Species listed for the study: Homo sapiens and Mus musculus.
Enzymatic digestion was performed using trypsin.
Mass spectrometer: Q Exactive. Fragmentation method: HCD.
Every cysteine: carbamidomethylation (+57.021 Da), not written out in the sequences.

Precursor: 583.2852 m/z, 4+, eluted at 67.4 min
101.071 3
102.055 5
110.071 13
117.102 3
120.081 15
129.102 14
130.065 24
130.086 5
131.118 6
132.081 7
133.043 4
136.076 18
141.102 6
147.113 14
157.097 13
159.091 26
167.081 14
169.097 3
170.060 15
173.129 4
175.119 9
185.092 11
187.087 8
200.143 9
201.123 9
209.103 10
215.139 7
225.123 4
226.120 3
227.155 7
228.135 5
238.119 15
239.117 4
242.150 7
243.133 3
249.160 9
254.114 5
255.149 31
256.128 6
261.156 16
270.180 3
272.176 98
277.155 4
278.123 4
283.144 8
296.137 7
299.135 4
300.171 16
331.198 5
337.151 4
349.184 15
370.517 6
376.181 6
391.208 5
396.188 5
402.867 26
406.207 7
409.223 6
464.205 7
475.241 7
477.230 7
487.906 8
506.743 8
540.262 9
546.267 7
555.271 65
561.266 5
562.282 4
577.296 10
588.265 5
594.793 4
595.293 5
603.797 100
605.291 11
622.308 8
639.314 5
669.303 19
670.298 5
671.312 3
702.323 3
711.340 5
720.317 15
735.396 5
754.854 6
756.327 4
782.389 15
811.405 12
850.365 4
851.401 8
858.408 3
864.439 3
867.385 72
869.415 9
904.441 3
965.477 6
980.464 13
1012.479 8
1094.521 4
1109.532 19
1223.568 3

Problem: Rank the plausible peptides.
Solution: AHSLMELSPSAPPGGSPHLDSSR
Est. probability: 0.99
Other possibilities: none

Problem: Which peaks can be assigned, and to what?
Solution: 102.055: immonium E, 110.071: immonium H, 175.119: y1+, 209.103: b2+, 238.119: int(PSA-H2O), 256.128: int(PSA), 278.123: b3-H2O+, 296.137: b3+, 299.135: int(PGGS), 349.184: y3+, 370.517: y11+++, 391.208: b4-H2O+, 396.188: int(PPGGS), 402.867: y12+++, 406.207: y7++, 409.223: b4+, 464.205: y4+, 487.906: y15+++, 506.743: y10++, 540.262: b5+, 546.267: y11-H2O++, 555.271: y11++, 577.296: y5+, 594.793: y12-H2O++, 595.293: y12-NH3++, 603.797: y12++, 639.314: y13++, 669.303: b6+, 782.389: b7+, 811.405: y7+, 851.401: b8-H2O+, 869.415: b8+, 1012.479: y10+, 1109.532: y11+
Probably co-isolated: IQSPTEETEIFYHR, 3+, precursor 583.95. Ions: 242.150: b2+, 475.241: y3+, 622.308: y4+, 735.396: y5+, 864.439: y6+, 1094.521: y8+, 1223.568: y9+